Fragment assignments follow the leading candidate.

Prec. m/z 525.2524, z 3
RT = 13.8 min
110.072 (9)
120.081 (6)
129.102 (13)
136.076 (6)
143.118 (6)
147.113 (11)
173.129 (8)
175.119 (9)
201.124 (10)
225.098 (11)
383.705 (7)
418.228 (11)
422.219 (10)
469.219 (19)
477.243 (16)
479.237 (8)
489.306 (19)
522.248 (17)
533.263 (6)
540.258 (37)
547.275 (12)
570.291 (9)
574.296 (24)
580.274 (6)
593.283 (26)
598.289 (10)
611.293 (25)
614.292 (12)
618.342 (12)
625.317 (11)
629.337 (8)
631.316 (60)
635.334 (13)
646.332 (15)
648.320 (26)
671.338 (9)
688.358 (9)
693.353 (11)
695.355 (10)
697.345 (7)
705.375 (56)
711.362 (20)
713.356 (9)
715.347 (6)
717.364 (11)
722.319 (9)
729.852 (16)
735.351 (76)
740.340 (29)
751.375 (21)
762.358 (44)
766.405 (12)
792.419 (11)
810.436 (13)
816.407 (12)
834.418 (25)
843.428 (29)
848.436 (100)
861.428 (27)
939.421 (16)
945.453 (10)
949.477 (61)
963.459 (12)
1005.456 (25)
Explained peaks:
110.072,imm H
120.081,imm F
129.102,y1-H2O
147.113,y1
173.129,y3^2+
225.098,b2
469.219,b4
489.306,y5
522.248,b5-H2O
540.258,b5
593.283,b6-H2O
611.293,b6
618.342,y6
688.358,y7-NH3
705.375,y7
722.319,b7-H2O
740.340,b7
816.407,y8-H2O
834.418,y8
945.453,y9-H2O
963.459,y9
First choice: HSPFAAEESEGSVVK (0.99)
Formula: C68H104N18O25; Theoretical neutral mass: 1572.7420 Da; Precursor error: -4.2 ppm; Matched intensity: 31%; Cleavages seen: 10 of 14; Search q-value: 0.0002; Protein match: Peptidase S26 domain-containing protein (PPAR00522_LOCUS9435, A0A7S0UZE0); Observed mass: 1572.735 Da; Residues the ladder does not order: H1-S2, P3-F4, G11-S12
Probably co-isolated: VTLSTEGVDK, 2+, precursor 524.78. Ions: b2 201.124, y4 418.228, y5 547.275, y6 648.320, y7 735.351, y8 848.436, y9 949.477

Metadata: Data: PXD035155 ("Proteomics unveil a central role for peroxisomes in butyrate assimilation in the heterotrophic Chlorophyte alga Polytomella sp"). Sample species: Polytomella sp. SAG 198.80. The study asks which metabolic pathways let the non-photosynthetic green alga Polytomella sp. assimilate butyrate, a volatile fatty acid found in dark fermentation effluents. Cells were grown on acetate or butyrate at 1 gC/L, sampled in exponential phase and compared by label-free quantitative proteomics, with three biological replicates per carbon source. Recorded for this sample: strain: SAG 198.80; material: cells; medium: HBP medium with butyrate (1 gC/L); time: exponential growth phase. The proteins underwent trypsin digestion. Instrument | Q Exactive HF.